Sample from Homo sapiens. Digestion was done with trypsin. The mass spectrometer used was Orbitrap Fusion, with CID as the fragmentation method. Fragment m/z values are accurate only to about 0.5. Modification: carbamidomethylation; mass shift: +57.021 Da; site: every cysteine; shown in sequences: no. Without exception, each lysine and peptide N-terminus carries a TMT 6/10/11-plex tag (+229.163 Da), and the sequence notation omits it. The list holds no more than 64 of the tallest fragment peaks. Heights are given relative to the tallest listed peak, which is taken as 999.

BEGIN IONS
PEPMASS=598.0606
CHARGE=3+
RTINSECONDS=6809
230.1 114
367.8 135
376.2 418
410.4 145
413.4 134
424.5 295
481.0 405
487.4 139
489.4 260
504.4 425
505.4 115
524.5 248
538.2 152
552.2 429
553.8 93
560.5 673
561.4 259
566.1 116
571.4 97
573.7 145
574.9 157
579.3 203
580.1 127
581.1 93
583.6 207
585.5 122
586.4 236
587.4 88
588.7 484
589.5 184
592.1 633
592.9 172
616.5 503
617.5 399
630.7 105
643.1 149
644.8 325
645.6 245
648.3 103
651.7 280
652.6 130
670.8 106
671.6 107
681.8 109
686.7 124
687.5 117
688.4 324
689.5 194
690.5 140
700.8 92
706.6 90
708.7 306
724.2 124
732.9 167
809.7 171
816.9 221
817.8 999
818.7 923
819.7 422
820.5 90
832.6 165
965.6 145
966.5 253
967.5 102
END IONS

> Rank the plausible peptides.
KFLLSQLQK [confident]

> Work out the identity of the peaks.
b2²⁺ at 367.8; y1 at 376.2; b3²⁺ at 424.5; b4²⁺ at 481.0; y2-NH3 at 487.4; y2 at 504.4; y2 13C at 505.4; b5²⁺ at 524.5; b6²⁺ at 588.7; precursor-H2O³⁺ at 592.1; b7²⁺ at 644.8; a2 at 706.6; y5 at 832.6

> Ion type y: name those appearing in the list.
y1, y2 and y5.